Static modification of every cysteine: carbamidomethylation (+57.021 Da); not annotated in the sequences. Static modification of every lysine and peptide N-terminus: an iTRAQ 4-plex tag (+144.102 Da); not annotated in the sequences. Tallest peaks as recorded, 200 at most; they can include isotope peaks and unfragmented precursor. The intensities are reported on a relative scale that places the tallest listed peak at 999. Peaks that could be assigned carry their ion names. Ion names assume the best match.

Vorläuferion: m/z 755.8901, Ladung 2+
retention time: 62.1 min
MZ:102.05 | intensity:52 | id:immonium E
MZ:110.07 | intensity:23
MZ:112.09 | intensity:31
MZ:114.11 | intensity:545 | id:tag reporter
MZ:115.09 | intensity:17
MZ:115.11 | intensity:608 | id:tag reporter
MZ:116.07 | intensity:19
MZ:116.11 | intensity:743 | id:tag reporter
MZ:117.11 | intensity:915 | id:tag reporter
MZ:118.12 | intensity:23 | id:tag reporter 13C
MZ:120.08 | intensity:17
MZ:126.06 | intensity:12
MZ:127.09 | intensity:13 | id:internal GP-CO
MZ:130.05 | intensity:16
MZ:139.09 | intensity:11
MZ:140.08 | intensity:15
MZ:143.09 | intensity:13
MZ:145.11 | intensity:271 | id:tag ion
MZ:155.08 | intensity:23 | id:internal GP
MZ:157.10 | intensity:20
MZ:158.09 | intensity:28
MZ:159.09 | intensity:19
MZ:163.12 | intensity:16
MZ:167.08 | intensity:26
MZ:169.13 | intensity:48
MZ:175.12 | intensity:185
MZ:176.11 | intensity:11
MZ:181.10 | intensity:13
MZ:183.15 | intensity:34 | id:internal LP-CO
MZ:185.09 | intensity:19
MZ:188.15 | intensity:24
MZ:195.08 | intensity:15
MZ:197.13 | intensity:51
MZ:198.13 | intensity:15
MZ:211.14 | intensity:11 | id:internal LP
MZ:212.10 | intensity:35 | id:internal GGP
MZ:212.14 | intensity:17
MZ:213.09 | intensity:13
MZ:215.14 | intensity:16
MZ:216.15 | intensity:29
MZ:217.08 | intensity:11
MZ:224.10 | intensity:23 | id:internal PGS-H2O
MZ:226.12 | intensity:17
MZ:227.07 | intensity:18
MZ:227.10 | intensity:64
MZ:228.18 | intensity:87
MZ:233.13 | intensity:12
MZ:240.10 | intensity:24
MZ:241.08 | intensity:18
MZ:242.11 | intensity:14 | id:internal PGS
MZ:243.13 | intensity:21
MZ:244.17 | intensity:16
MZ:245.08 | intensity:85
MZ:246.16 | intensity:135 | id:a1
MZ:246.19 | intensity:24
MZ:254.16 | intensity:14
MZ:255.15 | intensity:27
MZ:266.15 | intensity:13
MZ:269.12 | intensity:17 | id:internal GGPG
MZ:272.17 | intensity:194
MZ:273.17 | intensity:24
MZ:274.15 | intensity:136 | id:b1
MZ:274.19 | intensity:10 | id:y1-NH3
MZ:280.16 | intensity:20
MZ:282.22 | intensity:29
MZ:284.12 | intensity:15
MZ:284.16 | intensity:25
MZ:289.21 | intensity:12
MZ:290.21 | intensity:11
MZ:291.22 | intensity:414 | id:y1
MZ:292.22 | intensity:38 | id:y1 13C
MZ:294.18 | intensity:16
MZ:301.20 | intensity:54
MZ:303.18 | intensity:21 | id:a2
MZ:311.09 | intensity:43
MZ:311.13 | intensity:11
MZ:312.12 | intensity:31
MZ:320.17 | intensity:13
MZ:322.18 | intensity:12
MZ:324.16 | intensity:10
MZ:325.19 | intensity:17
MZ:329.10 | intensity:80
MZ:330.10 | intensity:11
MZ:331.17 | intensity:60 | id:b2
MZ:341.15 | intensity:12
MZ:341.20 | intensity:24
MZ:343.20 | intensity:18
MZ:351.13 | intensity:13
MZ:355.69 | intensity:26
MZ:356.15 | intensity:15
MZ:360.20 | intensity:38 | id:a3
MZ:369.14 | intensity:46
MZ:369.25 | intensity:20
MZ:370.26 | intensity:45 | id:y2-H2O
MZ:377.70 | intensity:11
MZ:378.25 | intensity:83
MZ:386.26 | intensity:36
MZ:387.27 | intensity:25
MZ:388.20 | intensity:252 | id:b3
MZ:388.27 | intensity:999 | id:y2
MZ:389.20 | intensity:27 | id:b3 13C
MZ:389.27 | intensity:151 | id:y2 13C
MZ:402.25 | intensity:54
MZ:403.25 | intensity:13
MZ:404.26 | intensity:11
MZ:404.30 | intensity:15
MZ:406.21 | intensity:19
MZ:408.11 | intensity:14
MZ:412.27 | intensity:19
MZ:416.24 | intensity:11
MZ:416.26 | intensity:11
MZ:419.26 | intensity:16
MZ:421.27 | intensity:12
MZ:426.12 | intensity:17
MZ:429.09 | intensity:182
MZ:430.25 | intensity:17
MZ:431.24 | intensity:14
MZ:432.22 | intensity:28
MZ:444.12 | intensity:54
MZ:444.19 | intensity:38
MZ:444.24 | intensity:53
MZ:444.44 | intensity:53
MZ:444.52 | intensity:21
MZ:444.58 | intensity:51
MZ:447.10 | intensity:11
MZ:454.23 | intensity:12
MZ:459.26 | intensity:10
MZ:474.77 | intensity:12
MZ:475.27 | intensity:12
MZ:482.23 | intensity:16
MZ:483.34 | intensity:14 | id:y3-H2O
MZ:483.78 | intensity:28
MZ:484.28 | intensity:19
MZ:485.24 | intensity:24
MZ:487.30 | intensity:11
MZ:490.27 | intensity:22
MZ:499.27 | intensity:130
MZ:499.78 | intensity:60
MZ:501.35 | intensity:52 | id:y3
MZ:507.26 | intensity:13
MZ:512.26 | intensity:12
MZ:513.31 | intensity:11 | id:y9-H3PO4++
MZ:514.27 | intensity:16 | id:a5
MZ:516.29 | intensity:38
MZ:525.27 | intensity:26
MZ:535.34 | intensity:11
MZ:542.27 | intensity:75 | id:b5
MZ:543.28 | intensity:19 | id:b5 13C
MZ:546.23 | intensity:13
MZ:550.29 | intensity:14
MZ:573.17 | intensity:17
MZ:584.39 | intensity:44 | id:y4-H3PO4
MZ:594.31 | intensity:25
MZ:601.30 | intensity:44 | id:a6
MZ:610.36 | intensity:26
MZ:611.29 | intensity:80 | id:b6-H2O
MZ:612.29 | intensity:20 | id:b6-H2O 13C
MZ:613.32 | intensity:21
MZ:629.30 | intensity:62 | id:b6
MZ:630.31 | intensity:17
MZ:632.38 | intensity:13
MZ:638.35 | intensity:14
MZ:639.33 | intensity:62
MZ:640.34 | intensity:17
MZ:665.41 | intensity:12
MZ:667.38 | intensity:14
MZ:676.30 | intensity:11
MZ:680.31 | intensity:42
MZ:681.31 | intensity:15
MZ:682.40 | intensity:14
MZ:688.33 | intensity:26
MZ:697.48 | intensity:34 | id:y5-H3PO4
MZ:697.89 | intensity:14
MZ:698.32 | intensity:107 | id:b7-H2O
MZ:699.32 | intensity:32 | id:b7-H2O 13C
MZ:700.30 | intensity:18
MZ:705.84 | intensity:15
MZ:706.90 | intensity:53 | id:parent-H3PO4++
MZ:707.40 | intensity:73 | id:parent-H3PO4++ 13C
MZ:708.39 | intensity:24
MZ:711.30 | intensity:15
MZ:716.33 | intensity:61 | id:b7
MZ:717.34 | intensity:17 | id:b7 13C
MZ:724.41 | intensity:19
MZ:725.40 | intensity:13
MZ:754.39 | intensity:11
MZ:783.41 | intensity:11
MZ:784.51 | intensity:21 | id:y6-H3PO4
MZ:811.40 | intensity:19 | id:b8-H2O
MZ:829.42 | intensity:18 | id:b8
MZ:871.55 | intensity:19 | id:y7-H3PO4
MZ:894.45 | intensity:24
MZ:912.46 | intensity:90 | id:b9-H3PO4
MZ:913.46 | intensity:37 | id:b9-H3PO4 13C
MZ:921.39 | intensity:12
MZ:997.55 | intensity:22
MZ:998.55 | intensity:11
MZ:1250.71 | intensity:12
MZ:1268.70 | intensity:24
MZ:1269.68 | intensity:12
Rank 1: EGGPGSSLT[+79.9663]LPK - 99%
Mods: phosphorylation on T9
Chemical formula: C57[13C]6H108N15[15N]2O23P
Monoisotopic mass: 1509.7684 Da
Explained intensity: 63%
Cleavages seen: 10 of 11
Protein match: Pleckstrin homology domain-containing family H member 1 (PLEKHH1, Q9ULM0)
Protein positions: 303-314
Observed mass: 1509.766 Da
Order taken from the database: P4-G5

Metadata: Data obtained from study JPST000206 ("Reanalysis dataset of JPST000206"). This sample is of Homo sapiens origin. IMAC phosphopeptide enrichment, iTRAQ labelling (metastatic 116/117, parent 114/115), SCX fractionation, reversed-phase LC-MS/MS on LTQ Orbitrap Velos with HCD or CID fragmentation. Experimental condition: strain: HCT116; material: cells; extract: IMAC phosphopeptide enrichment; itraq mix: metastatic clone (116, 117) and non-metastatic parent clone (114, 115). Protein cleavage by trypsin. Measured on LTQ Orbitrap Velos.